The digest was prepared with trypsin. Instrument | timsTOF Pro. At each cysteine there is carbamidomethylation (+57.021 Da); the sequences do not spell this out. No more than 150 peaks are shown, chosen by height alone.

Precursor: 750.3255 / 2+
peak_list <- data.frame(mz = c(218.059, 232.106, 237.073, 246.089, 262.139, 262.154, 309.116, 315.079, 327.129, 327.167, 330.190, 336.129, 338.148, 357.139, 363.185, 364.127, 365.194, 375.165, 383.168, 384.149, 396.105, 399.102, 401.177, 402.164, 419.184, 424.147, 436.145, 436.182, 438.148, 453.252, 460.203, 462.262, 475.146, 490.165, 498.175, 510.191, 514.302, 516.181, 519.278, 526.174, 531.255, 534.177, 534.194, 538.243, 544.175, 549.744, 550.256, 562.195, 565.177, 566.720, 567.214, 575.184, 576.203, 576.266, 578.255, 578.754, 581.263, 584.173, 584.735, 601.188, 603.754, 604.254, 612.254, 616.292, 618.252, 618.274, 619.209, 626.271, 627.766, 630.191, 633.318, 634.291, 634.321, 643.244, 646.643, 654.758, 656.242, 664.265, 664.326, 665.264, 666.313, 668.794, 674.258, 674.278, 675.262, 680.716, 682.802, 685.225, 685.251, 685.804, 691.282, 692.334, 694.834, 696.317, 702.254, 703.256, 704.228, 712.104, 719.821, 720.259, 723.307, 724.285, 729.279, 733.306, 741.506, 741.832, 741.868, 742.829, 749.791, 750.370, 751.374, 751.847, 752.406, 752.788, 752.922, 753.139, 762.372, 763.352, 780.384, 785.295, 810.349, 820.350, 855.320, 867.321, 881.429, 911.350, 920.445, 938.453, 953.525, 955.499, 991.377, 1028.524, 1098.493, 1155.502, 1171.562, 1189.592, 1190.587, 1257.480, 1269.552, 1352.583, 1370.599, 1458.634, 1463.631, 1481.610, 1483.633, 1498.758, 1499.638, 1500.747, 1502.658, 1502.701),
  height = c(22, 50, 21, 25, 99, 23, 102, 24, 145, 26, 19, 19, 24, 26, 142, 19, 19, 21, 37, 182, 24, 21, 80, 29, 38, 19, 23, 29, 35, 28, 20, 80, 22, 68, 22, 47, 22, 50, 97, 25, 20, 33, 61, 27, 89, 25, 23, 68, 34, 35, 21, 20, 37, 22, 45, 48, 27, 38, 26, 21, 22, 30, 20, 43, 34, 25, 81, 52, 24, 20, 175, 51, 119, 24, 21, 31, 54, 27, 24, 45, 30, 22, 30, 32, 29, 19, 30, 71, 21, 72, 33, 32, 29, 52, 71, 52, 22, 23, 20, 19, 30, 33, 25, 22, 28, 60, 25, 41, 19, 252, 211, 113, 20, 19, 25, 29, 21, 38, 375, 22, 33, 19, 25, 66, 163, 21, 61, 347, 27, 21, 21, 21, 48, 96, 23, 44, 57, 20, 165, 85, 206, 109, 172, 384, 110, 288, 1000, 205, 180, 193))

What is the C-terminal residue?
Lysine, K.

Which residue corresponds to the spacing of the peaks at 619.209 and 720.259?
The residue mass of threonine (T) is 101.048, which matches the gap of 101.050.

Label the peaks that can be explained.
  262.14 y2
  327.13 b3-H2O
  363.19 y3
  384.15 b4-H2O
  402.16 b4
  462.26 y4
  519.28 y5
  534.19 a5
  544.18 b5-H2O
  549.74 y10^2+
  562.20 b5
  578.26 y11^2+
  578.75 y11^2+ isotope
  616.29 y6-NH3
  619.21 b6
  626.27 y12-H2O^2+
  633.32 y6
  634.32 y6 isotope
  685.80 y13^2+
  702.25 b7-H2O
  703.26 b7-H2O isotope
  720.26 b7
  762.37 y7-H2O
  763.35 y7-NH3
  780.38 y7
  867.32 b8
  881.43 y8
  920.45 y9-H2O
  938.45 y9
  1098.49 y10
  1155.50 y11
  1269.55 y12
  1352.58 y13-H2O
  1370.60 y13
  1499.64 precursor

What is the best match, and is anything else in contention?
ETNGCGTFNGVTDK (confidence 0.99)

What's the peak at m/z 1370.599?
m/z 1370.599 is assigned as y13, that is, the last 13 residues (TNGCGTFNGVTDK), charge 1+.